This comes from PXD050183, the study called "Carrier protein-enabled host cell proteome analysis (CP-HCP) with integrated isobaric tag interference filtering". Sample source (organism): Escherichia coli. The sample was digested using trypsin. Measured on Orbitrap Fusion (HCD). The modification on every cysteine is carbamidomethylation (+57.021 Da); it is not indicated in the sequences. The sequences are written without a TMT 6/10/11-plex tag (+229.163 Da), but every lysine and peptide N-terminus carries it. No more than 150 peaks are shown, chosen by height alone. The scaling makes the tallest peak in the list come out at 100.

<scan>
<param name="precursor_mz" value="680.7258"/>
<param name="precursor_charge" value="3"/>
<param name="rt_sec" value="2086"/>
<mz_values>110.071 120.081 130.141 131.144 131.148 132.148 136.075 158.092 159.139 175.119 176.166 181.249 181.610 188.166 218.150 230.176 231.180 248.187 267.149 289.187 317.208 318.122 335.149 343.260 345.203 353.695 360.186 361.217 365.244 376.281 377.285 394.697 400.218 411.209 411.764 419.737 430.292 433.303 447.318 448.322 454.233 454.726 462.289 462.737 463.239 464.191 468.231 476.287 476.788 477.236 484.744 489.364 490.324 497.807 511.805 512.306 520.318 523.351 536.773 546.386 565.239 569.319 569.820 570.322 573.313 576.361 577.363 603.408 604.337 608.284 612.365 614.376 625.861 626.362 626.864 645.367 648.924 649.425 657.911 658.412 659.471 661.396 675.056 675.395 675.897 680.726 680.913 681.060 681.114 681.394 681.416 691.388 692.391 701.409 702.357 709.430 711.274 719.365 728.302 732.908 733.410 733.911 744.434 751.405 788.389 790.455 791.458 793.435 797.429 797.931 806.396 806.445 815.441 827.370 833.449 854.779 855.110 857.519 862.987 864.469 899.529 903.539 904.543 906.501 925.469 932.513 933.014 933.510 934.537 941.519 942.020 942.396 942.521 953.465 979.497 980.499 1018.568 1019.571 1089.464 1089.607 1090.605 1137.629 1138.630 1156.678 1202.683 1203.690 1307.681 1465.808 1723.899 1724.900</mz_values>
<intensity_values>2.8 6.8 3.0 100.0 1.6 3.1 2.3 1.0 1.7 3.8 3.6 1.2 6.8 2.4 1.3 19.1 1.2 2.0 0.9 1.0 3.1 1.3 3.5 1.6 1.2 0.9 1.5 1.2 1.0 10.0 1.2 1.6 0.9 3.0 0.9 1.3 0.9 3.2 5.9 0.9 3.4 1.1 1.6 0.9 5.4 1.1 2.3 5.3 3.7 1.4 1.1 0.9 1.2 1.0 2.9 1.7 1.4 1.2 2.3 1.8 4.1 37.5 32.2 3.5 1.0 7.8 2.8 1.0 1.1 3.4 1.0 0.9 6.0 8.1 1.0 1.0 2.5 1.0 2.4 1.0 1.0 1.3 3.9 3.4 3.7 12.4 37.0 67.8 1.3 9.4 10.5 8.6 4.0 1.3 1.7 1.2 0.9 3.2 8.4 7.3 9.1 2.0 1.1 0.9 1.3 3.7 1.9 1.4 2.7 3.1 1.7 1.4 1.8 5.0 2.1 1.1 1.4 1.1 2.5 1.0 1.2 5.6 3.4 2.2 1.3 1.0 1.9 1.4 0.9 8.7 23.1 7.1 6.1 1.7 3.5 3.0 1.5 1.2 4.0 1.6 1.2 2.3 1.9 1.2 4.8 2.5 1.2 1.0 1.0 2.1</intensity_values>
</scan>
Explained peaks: immonium H at 110.071, tag reporter at 130.141, tag reporter at 131.144, tag reporter at 131.148, tag reporter isotope at 132.148, y1 at 376.281, y1 isotope at 377.285, b6++ at 419.737, y2 at 433.303, b7++ at 476.287, b7++ isotope at 476.788, y3 at 490.324, b8++ at 511.805, b8++ isotope at 512.306, y4 at 603.408, b4 at 614.376, parent-NH3+++ at 675.056, parent-NH3+++ isotope at 675.395, parent+++ at 680.726, b5 at 701.409, y8 at 1018.568, y8 isotope at 1019.571, y9 at 1089.607, y9 isotope at 1090.605, y10 at 1202.683, y10 isotope at 1203.690
Candidate: GEVVSHIASDNVLGGK
ID confidence: 85%
Close rivals: GEVVSHIADSNVLGGK, probability 5%
Molecular formula: C83[13C]8H152N22[15N]2O28; Mass error: +6.8 ppm; Share of listed intensity explained: 25%; Bond coverage: 9 of 15; Protein match: Ribose import binding protein RbsB (rbsB, P02925); Position in protein: 120-135; Protein's organism: Escherichia coli